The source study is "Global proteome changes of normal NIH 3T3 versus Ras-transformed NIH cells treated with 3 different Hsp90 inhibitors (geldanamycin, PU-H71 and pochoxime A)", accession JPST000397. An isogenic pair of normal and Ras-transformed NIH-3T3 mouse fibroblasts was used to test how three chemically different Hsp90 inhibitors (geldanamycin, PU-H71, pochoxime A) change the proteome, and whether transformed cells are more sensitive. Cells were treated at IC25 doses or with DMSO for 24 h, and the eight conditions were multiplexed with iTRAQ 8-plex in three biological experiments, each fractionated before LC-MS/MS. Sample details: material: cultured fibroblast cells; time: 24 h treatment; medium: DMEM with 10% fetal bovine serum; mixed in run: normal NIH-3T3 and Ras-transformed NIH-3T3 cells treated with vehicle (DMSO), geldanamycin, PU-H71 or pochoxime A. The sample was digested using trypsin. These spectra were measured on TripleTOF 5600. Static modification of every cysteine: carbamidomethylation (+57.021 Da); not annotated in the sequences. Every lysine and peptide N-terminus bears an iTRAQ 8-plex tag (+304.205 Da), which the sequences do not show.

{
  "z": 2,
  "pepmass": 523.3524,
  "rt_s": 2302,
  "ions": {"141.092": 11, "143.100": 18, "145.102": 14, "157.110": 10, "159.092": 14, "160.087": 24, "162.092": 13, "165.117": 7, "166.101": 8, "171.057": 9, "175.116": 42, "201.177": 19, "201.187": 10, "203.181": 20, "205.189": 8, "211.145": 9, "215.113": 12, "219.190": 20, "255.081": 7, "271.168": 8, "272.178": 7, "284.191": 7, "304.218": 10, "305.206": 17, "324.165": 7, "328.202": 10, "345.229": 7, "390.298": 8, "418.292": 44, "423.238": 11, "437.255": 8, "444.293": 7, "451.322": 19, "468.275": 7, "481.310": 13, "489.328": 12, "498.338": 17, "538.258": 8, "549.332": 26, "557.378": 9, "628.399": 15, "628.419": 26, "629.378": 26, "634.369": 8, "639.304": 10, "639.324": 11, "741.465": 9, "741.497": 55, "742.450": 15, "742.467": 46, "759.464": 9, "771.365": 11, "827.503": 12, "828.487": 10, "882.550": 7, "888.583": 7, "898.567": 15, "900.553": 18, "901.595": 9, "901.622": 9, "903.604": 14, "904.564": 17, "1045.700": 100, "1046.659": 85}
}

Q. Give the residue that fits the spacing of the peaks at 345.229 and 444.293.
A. Gap: 99.064 | Match: valine (V) | Residue mass: 99.068

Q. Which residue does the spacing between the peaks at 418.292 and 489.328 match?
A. The gap is 71.036, which matches alanine (A), residue mass 71.037.

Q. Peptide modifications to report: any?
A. No reportable modification.

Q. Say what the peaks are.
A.
175.116: y1 +R
345.229: y3 +LG
444.293: y4 +V
557.378: y5 +I
628.419: y6 +A
418.292: b1 +I
489.328: b2 +A
157.110: y1-H2O
215.113: y2-NH3
328.202: y3-NH3
390.298: a1
1045.700: parent

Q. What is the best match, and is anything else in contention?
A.
  IAIVLGR (98%)

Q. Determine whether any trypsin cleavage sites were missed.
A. Zero missed sites.

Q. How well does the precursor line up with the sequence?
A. Calc. m/z 523.3554, error -5.7 ppm.

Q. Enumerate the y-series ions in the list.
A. y1, y3, y4, y5 and y6.